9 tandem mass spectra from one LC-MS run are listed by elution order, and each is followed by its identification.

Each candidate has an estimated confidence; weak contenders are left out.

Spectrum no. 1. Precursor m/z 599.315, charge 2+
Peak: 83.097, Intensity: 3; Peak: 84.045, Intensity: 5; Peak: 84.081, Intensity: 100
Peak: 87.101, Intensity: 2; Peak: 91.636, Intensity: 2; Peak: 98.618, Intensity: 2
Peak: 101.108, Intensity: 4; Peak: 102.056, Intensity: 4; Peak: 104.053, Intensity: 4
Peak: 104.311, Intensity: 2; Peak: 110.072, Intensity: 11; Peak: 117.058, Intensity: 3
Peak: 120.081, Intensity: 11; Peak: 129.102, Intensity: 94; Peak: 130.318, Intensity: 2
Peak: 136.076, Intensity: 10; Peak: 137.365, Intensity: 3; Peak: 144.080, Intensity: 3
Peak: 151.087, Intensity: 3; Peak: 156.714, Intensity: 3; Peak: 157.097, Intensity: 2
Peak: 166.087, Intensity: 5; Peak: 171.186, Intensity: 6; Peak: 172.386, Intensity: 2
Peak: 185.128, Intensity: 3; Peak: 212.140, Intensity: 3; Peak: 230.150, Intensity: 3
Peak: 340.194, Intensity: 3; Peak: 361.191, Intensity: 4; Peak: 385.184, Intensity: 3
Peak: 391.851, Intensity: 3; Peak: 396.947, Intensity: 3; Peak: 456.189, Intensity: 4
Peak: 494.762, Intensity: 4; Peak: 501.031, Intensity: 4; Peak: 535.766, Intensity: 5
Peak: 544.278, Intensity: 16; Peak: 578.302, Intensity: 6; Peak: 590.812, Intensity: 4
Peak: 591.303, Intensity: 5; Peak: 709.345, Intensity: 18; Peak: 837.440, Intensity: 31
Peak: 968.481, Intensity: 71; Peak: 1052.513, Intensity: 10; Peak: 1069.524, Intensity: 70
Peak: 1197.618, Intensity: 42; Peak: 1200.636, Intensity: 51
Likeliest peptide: KTMKMRGQAF
Confidence: confident
Modified residues: none
Elemental formula: C51H88N16O13S2
Backbone bonds with an ion: 6 of 9
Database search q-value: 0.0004
Order not fixed by the main ion series: R6-A9
Labelled peaks:
- 84.08: Imm-K-NH3
- 968.48: y(8)
- 1069.52: y(9)
- 1197.62: precursor
- 837.44: y(7)
- 709.35: y(6)
- 120.08: Imm-F
- 578.30: y(5)
- 166.09: y(1)
- 84.05: Imm-Q-NH3
- 104.05: Imm-M
- 101.11: a(1)
- 361.19: b(3)
- 230.15: b(2)
- 212.14: b(2)-H2O

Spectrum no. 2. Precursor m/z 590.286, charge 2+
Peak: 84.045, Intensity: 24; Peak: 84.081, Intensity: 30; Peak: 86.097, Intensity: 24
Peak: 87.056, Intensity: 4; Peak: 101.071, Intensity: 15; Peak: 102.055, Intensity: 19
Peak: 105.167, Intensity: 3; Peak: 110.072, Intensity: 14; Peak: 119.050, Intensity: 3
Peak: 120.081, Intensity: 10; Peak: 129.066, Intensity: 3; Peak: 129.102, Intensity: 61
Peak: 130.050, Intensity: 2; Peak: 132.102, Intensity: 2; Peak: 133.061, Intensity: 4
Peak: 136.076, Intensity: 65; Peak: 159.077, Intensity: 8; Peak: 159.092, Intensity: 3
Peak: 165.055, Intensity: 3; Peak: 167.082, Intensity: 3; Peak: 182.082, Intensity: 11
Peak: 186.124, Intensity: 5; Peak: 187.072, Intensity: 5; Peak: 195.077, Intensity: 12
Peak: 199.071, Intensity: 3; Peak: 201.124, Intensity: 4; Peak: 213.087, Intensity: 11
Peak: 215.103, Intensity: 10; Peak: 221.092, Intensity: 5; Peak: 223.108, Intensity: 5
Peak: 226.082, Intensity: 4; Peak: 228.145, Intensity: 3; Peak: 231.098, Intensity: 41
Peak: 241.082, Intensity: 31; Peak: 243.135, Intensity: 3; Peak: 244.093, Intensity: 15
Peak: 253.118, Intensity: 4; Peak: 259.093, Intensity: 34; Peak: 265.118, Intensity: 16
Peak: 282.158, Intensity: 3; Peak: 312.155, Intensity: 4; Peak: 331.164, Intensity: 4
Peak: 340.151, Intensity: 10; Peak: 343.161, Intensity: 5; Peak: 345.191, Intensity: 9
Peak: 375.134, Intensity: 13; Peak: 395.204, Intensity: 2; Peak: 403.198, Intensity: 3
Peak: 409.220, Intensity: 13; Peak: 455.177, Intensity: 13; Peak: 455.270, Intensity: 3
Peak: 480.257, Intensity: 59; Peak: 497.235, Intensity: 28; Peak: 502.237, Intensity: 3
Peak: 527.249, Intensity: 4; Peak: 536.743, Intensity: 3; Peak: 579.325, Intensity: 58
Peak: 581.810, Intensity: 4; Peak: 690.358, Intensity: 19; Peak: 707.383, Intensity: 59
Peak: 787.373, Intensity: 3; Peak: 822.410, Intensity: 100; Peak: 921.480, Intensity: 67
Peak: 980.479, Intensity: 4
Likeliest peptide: EEVDQVARAY
Confidence: confident
Modified residues: none
Elemental formula: C50H78N14O19
Backbone bonds with an ion: 8 of 9
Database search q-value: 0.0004
Order not fixed by the main ion series: none
Labelled peaks:
- 822.41: y(7)
- 921.48: y(8)
- 136.08: Imm-Y
- 480.26: y(4)
- 707.38: y(6)
- 579.33: y(5)
- 231.10: a(2)
- 259.09: b(2)
- 241.08: b(2)-H2O
- 84.05: Imm-E-H2O
- 102.06: a(1)
- 690.36: y(6)-NH3
- 244.09: int(DQ)
- 101.07: Imm-Q
- 409.22: y(3)
- 455.18: b(4)-H2O
- 182.08: y(1)
- 340.15: b(3)-H2O
- 215.10: int(VD)
- 343.16: int(VDQ)
- 980.48: b(9)-H2O
- 253.12: y(2)
- 403.20: y(7)-NH3++
- 455.27: int(QVAR)
- 228.15: int(AR)

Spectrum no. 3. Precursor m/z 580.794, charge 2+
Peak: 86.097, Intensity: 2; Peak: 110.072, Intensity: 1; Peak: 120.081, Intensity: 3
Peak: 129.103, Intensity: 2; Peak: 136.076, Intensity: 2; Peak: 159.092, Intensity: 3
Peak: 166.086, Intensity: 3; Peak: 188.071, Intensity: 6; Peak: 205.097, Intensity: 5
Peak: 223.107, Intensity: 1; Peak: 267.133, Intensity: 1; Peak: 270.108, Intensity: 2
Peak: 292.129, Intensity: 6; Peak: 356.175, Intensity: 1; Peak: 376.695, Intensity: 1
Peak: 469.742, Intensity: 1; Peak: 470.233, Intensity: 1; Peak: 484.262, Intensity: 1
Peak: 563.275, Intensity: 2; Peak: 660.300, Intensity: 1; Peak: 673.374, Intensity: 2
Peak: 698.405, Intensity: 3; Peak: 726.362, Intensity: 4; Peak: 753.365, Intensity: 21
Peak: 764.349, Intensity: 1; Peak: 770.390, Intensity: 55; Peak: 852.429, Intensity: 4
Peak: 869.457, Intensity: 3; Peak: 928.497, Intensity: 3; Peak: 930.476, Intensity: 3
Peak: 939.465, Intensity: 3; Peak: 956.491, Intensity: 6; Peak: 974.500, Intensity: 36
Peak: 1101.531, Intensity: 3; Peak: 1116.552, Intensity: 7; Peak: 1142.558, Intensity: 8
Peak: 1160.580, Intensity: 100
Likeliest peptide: RSRTPGDVSW
Confidence: fairly confident
Modified residues: none
Elemental formula: C49H77N17O16
Backbone bonds with an ion: 4 of 9
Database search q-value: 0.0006
Order not fixed by the main ion series: R1-T4, P5-D7
Labelled peaks:
- 1160.58: precursor
- 770.39: b(7)
- 753.37: b(7)-NH3
- 956.49: b(9)
- 292.13: y(2)
- 205.10: y(1)
- 852.43: b(8)-NH3
- 939.47: b(9)-NH3
- 869.46: b(8)
- 159.09: Imm-W
- 928.50: a(9)
- 270.11: int(PGD)
- 484.26: b(4)-NH3
- 469.74: b(9)-H2O++
- 470.23: b(9)-NH3++
- 660.30: y(6)
- 376.70: b(7)-H2O++

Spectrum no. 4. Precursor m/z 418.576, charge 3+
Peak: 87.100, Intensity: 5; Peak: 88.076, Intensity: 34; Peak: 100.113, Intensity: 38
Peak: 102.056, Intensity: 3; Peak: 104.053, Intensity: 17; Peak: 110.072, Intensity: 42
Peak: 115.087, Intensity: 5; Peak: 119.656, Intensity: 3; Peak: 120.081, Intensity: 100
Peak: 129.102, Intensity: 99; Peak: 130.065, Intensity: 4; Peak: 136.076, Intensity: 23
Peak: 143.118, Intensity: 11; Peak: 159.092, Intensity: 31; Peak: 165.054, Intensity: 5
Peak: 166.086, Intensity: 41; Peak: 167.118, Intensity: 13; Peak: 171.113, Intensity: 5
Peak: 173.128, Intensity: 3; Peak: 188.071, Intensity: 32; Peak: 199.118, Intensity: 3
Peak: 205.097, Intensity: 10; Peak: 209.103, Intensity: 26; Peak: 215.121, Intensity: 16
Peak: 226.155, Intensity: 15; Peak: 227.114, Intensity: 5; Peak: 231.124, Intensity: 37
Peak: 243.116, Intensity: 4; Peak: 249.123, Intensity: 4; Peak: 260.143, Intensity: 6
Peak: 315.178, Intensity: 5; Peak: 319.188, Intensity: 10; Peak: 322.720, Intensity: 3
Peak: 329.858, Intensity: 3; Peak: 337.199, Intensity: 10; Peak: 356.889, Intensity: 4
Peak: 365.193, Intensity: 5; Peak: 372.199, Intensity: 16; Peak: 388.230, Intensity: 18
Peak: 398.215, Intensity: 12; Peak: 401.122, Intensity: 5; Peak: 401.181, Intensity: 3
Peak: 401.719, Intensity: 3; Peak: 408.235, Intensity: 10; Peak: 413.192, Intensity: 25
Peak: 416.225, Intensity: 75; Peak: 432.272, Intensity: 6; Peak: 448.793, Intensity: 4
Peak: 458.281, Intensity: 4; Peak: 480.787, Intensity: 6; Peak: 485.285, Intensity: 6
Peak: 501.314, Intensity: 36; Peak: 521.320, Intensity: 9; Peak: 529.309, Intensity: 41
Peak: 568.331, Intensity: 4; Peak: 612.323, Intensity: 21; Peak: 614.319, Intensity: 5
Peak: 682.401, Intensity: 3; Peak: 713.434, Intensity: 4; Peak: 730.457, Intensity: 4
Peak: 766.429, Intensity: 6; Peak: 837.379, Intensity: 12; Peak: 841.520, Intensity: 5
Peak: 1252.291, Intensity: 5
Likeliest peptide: RGTTILAKHAW
Confidence: confident
Modified residues: none
Elemental formula: C57H92N18O14
Backbone bonds with an ion: 7 of 10
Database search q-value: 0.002
Order not fixed by the main ion series: R1-T3, H9-A10
Labelled peaks:
- 416.23: b(4)
- 110.07: Imm-H
- 529.31: b(5)
- 501.31: a(5)
- 159.09: Imm-W
- 413.19: y(3)
- 612.32: y(5)
- 388.23: a(4)
- 398.22: b(4)-H2O
- 337.20: int(AKH)
- 205.10: y(1)
- 408.24: int(AKHA)
- 480.79: b(9)-H2O++
- 315.18: b(3)
- 841.52: b(8)
- 713.43: b(7)

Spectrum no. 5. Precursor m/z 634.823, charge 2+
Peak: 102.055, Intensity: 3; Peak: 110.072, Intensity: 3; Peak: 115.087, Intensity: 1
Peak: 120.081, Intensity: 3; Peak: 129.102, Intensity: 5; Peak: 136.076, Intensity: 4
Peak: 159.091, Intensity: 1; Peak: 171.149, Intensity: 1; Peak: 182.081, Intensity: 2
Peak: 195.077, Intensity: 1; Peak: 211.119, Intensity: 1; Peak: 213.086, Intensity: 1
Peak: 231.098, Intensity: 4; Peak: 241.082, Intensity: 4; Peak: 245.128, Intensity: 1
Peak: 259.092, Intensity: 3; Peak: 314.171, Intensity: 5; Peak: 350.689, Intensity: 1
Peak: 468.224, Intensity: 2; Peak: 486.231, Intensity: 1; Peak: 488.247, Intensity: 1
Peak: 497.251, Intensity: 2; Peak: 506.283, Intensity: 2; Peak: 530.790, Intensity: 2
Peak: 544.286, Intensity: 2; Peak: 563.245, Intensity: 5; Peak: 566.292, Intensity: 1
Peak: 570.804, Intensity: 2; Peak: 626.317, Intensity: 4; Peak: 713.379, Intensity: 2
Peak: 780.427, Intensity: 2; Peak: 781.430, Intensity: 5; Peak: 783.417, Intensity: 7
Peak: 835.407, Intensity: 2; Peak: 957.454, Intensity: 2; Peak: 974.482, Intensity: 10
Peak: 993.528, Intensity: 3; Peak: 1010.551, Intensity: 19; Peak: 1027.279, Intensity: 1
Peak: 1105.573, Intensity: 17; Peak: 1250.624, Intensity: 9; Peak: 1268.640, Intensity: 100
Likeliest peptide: EEARAFNRIY
Confidence: fairly confident
Modified residues: none
Elemental formula: C56H85N17O17
Backbone bonds with an ion: 4 of 9
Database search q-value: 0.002
Order not fixed by the main ion series: A3-R4, A5-R8
Labelled peaks:
- 1268.64: precursor
- 1010.55: y(8)
- 974.48: b(8)
- 783.42: y(6)
- 231.10: a(2)
- 136.08: Imm-Y
- 241.08: b(2)-H2O
- 259.09: b(2)
- 102.06: a(1)
- 993.53: y(8)-NH3
- 120.08: Imm-F
- 957.45: b(8)-NH3
- 182.08: y(1)
- 468.22: b(4)-H2O
- 544.29: b(9)++
- 486.23: b(4)

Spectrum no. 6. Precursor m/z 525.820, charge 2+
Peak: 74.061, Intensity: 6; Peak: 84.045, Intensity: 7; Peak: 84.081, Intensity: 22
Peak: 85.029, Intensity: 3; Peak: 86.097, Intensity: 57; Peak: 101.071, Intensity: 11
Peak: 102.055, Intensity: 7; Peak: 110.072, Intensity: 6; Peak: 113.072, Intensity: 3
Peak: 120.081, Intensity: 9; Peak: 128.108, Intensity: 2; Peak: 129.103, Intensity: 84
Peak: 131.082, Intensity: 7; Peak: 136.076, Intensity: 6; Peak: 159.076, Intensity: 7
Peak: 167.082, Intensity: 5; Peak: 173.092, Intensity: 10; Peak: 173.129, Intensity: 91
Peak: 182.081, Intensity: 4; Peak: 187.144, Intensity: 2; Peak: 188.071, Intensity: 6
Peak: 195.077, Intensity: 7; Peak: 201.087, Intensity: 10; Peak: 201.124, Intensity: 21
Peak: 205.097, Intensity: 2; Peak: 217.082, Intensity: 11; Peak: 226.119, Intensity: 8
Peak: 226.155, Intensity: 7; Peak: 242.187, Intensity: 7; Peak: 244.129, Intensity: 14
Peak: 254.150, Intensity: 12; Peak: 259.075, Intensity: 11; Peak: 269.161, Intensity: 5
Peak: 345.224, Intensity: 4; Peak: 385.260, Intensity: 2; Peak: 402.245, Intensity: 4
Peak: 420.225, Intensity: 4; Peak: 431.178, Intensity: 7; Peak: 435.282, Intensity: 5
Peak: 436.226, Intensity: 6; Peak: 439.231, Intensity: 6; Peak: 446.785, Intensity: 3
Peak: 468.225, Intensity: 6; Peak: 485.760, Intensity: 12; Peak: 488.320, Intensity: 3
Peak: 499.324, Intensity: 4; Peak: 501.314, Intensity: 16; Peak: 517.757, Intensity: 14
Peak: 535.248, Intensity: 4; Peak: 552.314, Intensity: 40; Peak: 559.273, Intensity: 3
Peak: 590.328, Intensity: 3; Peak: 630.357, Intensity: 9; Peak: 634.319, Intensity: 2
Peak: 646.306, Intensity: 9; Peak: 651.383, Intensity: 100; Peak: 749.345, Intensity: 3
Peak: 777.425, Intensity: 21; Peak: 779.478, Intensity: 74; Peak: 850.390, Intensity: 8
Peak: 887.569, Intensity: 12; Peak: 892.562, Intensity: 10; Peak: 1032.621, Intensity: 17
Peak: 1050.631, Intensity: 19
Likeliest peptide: GTLKVLRTY
Confidence: confident
Modified residues: none
Elemental formula: C48H83N13O13
Backbone bonds with an ion: 6 of 8
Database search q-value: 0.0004
Order not fixed by the main ion series: G1-T2, R7-T8
Labelled peaks:
- 651.38: y(5)
- 779.48: y(6)
- 86.10: Imm-L/I
- 552.31: y(4)
- 84.08: Imm-K-NH3
- 1050.63: precursor
- 254.15: b(3)-H2O
- 892.56: y(7)
- 131.08: a(2)
- 159.08: b(2)
- 136.08: Imm-Y
- 439.23: y(3)
- 74.06: Imm-T
- 435.28: b(8)++
- 499.32: b(5)
- 182.08: y(1)
- 446.79: y(7)++

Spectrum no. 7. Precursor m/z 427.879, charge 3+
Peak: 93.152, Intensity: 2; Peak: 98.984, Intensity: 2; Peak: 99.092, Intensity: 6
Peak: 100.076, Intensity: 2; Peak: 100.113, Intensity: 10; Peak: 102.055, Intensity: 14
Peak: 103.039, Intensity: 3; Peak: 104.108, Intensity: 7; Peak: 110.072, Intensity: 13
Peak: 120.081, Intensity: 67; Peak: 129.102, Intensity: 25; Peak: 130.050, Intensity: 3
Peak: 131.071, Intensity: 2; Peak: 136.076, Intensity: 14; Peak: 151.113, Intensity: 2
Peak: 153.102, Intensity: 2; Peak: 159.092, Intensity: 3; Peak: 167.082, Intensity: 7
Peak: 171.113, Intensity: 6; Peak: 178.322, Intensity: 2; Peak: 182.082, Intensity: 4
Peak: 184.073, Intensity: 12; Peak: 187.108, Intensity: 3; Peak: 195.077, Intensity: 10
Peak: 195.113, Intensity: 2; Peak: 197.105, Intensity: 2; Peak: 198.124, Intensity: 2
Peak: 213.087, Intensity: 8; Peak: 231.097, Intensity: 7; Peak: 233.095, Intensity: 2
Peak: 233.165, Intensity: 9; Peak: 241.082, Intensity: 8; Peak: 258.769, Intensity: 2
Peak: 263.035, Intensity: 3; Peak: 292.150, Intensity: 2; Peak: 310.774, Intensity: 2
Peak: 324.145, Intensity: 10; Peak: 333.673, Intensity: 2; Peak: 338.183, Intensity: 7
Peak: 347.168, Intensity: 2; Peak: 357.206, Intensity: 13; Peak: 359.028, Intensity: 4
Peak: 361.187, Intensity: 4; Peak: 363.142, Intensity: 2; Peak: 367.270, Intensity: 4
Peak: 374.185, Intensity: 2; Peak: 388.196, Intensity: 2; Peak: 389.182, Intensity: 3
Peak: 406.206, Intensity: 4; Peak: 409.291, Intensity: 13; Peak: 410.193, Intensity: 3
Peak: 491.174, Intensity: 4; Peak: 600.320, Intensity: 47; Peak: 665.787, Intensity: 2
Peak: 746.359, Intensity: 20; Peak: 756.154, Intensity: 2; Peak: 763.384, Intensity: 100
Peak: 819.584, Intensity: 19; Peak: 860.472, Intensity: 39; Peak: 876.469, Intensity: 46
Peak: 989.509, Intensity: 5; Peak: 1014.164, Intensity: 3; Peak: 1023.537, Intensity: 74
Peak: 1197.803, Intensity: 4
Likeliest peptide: EEFLPRGDRY
Confidence: confident
Modified residues: none
Elemental formula: C57H84N16O18
Backbone bonds with an ion: 6 of 9
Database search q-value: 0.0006
Order not fixed by the main ion series: R6-D8
Labelled peaks:
- 763.38: y(6)
- 1023.54: y(8)
- 120.08: Imm-F
- 876.47: y(7)
- 746.36: y(6)-NH3
- 102.06: a(1)
- 136.08: Imm-Y
- 241.08: b(2)-H2O
- 338.18: y(2)
- 231.10: a(2)
- 182.08: y(1)
- 406.21: b(7)-H2O++
- 333.67: y(5)++

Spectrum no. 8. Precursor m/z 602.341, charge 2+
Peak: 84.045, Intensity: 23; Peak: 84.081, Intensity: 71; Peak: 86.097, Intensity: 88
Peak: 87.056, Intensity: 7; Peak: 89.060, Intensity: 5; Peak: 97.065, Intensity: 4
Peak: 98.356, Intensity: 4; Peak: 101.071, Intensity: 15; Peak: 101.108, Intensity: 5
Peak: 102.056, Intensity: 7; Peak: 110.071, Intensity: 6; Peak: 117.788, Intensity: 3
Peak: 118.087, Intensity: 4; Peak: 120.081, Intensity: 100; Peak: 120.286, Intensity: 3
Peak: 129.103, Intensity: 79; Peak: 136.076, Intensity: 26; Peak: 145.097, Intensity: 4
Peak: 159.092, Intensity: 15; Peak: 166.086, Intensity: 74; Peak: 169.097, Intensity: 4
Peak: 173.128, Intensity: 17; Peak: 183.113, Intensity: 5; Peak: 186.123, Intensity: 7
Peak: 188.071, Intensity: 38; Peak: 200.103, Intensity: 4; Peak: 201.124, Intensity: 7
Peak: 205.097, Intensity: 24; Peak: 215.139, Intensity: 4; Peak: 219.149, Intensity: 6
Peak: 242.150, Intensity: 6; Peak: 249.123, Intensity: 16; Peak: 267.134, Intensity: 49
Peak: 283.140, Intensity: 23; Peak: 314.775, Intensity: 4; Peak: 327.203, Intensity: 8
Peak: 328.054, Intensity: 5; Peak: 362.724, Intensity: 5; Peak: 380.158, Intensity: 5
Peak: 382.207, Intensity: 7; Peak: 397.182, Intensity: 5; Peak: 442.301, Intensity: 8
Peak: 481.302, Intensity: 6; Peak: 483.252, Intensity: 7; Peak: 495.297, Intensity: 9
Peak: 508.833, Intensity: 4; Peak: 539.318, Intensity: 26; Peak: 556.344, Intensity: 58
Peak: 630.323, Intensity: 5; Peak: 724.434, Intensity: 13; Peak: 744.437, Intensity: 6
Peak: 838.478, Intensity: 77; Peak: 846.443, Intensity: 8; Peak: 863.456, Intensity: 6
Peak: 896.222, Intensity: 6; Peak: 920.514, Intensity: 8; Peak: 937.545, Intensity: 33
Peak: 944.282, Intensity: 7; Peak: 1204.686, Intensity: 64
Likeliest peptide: KTLVNPANVTF
Confidence: confident
Modified residues: none
Elemental formula: C55H90N14O16
Backbone bonds with an ion: 7 of 10
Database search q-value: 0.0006
Order not fixed by the main ion series: K1-V4
Labelled peaks:
- 120.08: Imm-F
- 86.10: Imm-L/I
- 838.48: b(8)
- 166.09: y(1)
- 84.08: Imm-K-NH3
- 556.34: b(5)
- 267.13: y(2)
- 937.55: b(9)
- 539.32: b(5)-NH3
- 283.14: int(NPA)
- 173.13: int(VT-CO)
- 249.12: y(2)-H2O
- 724.43: b(7)
- 327.20: b(6)++
- 442.30: b(4)
- 920.51: b(9)-NH3
- 201.12: int(VT)
- 87.06: Imm-N
- 382.21: int(VNPA)
- 483.25: int(PANVT)
- 101.11: a(1)
- 397.18: int(NPAN)
- 630.32: y(6)-H2O
- 362.72: b(7)++
- 183.11: int(VT-H2O)
- 169.10: int(PA)
- 215.14: int(TL)

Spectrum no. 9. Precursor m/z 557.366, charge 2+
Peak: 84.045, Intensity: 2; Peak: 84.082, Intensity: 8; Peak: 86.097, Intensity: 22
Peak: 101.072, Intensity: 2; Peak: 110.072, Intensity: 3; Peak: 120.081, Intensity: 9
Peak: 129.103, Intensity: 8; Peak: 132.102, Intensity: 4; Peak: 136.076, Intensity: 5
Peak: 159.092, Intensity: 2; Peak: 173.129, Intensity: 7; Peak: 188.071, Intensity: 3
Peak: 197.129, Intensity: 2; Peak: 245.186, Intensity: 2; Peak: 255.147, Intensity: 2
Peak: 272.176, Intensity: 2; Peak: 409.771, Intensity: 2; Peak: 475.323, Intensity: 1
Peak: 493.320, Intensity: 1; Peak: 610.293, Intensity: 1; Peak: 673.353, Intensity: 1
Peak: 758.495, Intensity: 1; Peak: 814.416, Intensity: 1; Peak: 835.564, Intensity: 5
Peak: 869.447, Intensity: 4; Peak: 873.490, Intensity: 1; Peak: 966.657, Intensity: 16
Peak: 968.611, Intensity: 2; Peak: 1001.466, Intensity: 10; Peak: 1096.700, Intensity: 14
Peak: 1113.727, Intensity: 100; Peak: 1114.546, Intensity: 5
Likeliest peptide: KARLPLRLF
Confidence: fairly confident
Modified residues: none
Elemental formula: C53H92N16O10
Backbone bonds with an ion: 3 of 8
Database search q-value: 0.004
Order not fixed by the main ion series: A2-R3, L4-R7, L8-F9
Labelled peaks:
- 1113.73: precursor
- 86.10: Imm-L/I
- 120.08: Imm-F
- 84.08: Imm-K-NH3
- 835.56: b(7)
- 409.77: b(7)-NH3++
- 968.61: y(8)-NH3
- 758.50: y(6)
- 493.32: y(8)++

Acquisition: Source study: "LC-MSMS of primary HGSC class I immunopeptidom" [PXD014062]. The sample was taken from Homo sapiens. Tumor homogenized in CHAPS lysis buffer; MHC class I peptides immunoprecipitated with W6/32 antibody beads, dried; nano-LC C18 56-min gradient on Q Exactive HF, data-dependent top-20 MS/MS. Keep in mind that nobody digested this sample with a protease before measuring it. Which instrument? Q Exactive HF.